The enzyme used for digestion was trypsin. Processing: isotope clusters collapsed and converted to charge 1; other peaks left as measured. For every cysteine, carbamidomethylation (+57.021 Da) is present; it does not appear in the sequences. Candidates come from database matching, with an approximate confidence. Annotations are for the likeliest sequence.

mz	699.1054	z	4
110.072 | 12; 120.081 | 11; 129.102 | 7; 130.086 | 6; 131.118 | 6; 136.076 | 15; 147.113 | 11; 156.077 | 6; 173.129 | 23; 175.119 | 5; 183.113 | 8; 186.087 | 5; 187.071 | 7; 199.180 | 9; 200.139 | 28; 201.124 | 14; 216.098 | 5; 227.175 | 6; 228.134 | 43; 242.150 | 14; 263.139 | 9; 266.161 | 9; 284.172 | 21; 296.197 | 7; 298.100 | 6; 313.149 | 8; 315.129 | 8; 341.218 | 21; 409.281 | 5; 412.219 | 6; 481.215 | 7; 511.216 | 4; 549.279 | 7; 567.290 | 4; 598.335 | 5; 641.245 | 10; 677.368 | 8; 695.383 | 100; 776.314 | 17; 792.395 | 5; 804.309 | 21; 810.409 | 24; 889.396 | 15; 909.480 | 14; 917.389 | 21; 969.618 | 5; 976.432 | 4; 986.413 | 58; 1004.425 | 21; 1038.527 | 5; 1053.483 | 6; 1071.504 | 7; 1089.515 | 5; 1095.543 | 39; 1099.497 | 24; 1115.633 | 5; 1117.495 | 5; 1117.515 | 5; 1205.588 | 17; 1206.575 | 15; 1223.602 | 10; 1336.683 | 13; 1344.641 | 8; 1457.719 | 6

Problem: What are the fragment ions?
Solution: 147.113 (y1 +K) | 284.172 (y2 +H) | 598.335 (y5 +SQV) | 695.383 (y6 +P) | 810.409 (y7 +D) | 909.480 (y8 +V) | 1038.527 (y9 +E) | 1095.543 (y10 +G) | 1223.602 (y11 +Q) | 1336.683 (y12 +I) | 216.098 (b2 +TN) | 481.215 (b4 +QH) | 641.245 (b5 +C) | 804.309 (b6 +Y) | 917.389 (b7 +I) | 1004.425 (b8 +S) | 1117.515 (b9 +I) | 1344.641 (b11 +LN) | 1457.719 (b12 +I) | 129.102 (y1-H2O) | 130.086 (y1-NH3) | 266.161 (y2-H2O) | 677.368 (y6-H2O) | 792.395 (y7-H2O) | 1205.588 (y11-H2O) | 1206.575 (y11-NH3) | 986.413 (b8-H2O) | 1099.497 (b9-H2O) | 776.314 (a6) | 889.396 (a7) | 976.432 (a8) | 1089.515 (a9) | 173.129 (int(IS-CO)) | 183.113 (int(IS-H2O)) | 186.087 (int(QG)) | 187.071 (int(GE)) | 199.180 (int(IL-CO)) | 200.139 (int(LN-CO)) | 201.124 (int(IS)) | 227.175 (int(IL)) | 228.134 (int(LN)) | 242.150 (int(IQ)) | 313.149 (int(PSQ)) | 315.129 (int(QGE)) | 341.218 (int(ILN)) | 412.219 (int(PSQV)) | 549.279 (int(PSQVH)) | 110.072 (immonium H) | 136.076 (immonium Y)

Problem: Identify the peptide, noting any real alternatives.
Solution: TNQHCYISILNIIQGEVDPSQVHK - 99%

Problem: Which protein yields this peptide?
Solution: Tubulin gamma chain (LOC118275941, A0A2H1W935, Spodoptera frugiperda), residues 315 to 338 (other genes whose proteins hold it: 1).